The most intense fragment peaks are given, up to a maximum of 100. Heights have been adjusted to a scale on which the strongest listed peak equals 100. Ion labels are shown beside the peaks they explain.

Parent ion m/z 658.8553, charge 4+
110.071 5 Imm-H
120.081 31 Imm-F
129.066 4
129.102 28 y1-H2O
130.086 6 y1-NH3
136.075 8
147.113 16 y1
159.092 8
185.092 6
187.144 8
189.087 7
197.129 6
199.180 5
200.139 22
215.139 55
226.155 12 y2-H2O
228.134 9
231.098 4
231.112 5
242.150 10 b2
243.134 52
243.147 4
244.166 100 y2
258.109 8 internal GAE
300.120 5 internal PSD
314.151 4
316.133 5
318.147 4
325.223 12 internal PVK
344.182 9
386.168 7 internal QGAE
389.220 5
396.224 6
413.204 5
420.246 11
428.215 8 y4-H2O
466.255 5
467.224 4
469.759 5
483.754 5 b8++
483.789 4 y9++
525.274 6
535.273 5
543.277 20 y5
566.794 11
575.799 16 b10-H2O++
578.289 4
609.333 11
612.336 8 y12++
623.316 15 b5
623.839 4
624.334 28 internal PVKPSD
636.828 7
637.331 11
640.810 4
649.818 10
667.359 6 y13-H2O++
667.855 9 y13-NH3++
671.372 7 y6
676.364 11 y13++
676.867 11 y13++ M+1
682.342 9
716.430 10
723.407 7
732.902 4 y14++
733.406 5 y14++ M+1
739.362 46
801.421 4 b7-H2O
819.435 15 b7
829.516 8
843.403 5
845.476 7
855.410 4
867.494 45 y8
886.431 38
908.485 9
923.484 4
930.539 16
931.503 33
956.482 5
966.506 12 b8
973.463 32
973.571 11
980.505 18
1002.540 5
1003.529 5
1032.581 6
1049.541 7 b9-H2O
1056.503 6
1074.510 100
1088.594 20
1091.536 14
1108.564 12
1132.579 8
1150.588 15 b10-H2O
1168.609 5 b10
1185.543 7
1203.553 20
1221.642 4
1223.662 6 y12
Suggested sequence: LQE[Methyl]HTPVFTTIQGAEVPVKPSDPK
Estimated probability: 85%
Other candidates: nothing close
Molecular formula: C119H190N30O37
Calculated mass: 2631.3908 Da
Precursor mass error: +0.5 ppm
Share of listed intensity explained: 39%
Bonds covered: 13 of 23
Protein's organism: Prevotella intermedia

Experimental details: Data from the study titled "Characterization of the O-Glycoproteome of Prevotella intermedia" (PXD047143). The sample was taken from Prevotella intermedia ATCC 25611 = DSM 20706. Recorded for this sample: strain: ATCC 25611. The proteins underwent trypsin digestion. The experiment used Orbitrap Fusion Lumos as its mass spectrometer.